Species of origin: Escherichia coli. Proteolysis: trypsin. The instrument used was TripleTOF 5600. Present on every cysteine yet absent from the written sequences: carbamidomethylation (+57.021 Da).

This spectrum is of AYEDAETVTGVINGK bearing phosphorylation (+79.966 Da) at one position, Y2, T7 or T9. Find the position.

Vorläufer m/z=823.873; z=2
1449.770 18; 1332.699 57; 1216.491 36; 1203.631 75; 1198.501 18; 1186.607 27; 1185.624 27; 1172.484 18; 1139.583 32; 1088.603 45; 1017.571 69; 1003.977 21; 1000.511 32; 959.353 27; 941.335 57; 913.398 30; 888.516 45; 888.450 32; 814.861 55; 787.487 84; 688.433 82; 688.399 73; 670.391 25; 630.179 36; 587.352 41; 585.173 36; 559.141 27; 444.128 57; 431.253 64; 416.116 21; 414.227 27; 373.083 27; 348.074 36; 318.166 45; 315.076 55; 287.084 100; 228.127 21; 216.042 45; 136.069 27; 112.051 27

So it is Y2: AY[Phospho]EDAETVTGVINGK. The evidence from b2 at 315.076, y10 at 1017.571 and y12 at 1203.631 fits Y2 and not T7. Localization to Y2 is in line with y7 at 688.399, y10 at 1017.571 and y12 at 1203.631; localization to T9 is not.

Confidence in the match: confident, 99%
Peak assignments: {"Imm-Y(ph)": 216.042, "a2": 287.084, "b2": 315.076, "internal Y[Phospho]E": 373.083, "y4-NH3": 414.227, "a3": 416.116, "y4": 431.253, "b4": 559.141, "y6": 587.352, "b5": 630.179, "y7-H2O": 670.391, "y7": 688.399, "p-H2O 2+": 814.861, "y9": 888.516, "b8-H2O": 941.335, "b8": 959.353, "y10": 1017.571, "y11": 1088.603, "y12-H2O": 1185.624, "y12-NH3": 1186.607, "y12": 1203.631, "b11": 1216.491}